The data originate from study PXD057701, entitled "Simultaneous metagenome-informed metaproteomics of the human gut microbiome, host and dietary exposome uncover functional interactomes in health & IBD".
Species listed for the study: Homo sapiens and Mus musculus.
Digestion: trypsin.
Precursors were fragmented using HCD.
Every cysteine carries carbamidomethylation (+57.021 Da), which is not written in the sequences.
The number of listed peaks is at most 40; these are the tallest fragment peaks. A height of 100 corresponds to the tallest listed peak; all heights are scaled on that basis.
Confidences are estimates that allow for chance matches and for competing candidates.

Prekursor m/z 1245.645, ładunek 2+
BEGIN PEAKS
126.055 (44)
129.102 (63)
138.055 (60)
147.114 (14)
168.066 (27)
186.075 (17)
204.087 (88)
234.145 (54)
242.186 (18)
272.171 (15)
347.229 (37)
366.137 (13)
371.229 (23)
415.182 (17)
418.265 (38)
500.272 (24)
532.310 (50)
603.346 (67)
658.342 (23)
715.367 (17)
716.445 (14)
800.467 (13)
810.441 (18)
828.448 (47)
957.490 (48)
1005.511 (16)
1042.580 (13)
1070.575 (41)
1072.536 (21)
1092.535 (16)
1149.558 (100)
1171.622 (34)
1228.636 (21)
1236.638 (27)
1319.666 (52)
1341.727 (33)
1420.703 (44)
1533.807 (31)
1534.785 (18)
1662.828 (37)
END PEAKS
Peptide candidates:
1. IKEEGTGIELTGIGSCEIANALSK, probability 0.99
Molecular formula: C105H180N28O39S; Share of listed intensity explained: 76%; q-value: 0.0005; From protein: Pregnancy zone protein (Pzp, Q61838); Location: 325-348; Observed mass: 2489.275 Da; Stretches of unproven order: I1-K2, G5-T6, C16-I18
Assigned peaks: 1149.558 -> y11 | 603.346 -> y6 | 129.102 -> y1-H2O | 234.145 -> y2 | 1319.666 -> y13 | 532.310 -> y5 | 957.490 -> b9 | 828.448 -> b8 | 1420.703 -> y14 | 1070.575 -> b10 | 418.265 -> y4 | 347.229 -> y3 | 1662.828 -> y16 | 1171.622 -> b11 | 1341.727 -> b13 | 1533.807 -> y15 | 1236.638 -> prec-H2O 2+ | 500.272 -> b4 | 658.342 -> b6 | 371.229 -> b3 | 1228.636 -> b12 | 1072.536 -> b21 2+ | 242.186 -> b2 | 810.441 -> b8-H2O | 715.367 -> b7 | 1005.511 -> y9 | 1092.535 -> y10 | 147.114 -> y1 | 1042.580 -> a10